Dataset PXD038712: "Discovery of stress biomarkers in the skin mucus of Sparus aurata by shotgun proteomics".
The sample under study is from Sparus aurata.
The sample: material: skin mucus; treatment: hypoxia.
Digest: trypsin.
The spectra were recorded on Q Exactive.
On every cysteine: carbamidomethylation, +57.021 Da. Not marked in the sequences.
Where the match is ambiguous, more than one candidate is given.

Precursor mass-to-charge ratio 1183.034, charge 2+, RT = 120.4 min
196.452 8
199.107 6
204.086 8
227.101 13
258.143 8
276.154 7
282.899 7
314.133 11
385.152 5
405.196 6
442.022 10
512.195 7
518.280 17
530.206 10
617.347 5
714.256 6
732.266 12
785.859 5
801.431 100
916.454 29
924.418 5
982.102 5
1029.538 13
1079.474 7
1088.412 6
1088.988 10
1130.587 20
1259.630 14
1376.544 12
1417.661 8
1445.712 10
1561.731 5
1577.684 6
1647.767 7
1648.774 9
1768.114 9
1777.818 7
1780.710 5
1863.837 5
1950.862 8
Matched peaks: y_2 +EK = 276.154 | y_3 +E = 405.196 | y_4 +L = 518.280 | y_5 +V = 617.347 | y_7 +PS = 801.431 | y_8 +D = 916.454 | y_9 +L = 1029.538 | y_10 +T = 1130.587 | y_11 +E = 1259.630 | y_12 +W = 1445.712 | y_14 +SD = 1647.767 | y_16 +SE = 1863.837 | y_17 +S = 1950.862 | y_19++ +PE = 1088.988 | b_10-H2O = 1088.412 | a_3 = 258.143 | internal PE-CO = 199.107 | internal PE = 227.101 | internal SPE = 314.133 | internal PESSE = 530.206 | y_14 M+1 = 1648.774
Best hit: TSPESSESDWETLDPSVLEEK - 99%
Chemical formula: C100H153N23O43; Calculated mass: 2364.0493 Da; Cleavages seen: 14 of 20; Protein match: AVL9 homolog (S. cerevisiase) (AVL9, A0A671YAQ2); Species: Sparus aurata; Order not shown by the fragments: T1-S2, P3-E4, S6-E7, S8-D9, P15-S16, E20-K21